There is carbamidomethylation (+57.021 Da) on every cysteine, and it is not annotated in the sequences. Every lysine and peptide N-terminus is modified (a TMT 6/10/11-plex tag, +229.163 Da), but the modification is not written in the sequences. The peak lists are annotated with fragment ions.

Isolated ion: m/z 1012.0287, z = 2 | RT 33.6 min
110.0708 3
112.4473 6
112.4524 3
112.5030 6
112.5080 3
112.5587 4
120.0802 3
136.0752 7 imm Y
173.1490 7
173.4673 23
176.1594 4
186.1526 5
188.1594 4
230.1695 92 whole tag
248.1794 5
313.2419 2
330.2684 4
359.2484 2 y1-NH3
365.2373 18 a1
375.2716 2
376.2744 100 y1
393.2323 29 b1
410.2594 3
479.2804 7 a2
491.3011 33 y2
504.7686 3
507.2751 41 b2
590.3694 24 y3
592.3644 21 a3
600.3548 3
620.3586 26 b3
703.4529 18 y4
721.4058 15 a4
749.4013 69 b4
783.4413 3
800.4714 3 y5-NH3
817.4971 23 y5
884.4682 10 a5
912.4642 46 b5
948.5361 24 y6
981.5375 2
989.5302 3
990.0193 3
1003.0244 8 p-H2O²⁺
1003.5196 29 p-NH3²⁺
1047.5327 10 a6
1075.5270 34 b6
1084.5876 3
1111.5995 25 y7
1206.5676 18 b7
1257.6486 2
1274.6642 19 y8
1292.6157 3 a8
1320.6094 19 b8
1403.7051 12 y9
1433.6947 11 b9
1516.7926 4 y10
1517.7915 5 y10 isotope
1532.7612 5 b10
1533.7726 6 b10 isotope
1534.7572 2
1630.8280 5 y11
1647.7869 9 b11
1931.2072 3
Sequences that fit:
1) YNLEYYMNLVDK, 99%
Formula: C88[13C]8H145N17[15N]2O26S; Share of listed intensity explained: 88%; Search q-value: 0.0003; Neutral mass: 2022.043 Da; Stretches of unproven order: none

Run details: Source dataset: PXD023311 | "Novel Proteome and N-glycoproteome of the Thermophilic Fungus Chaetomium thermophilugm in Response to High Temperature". The analysed material came from Thermochaetoides thermophila. Sample details: strain: CGMCC 3.17990; material: mycelium; medium: CCM medium; time: 3 days growth; temperature: 30, 50 and 55 °C mixed in one TMT set; fraction: 11. Protease used: trypsin. MS/MS on Q Exactive Plus, fragmentation by HCD.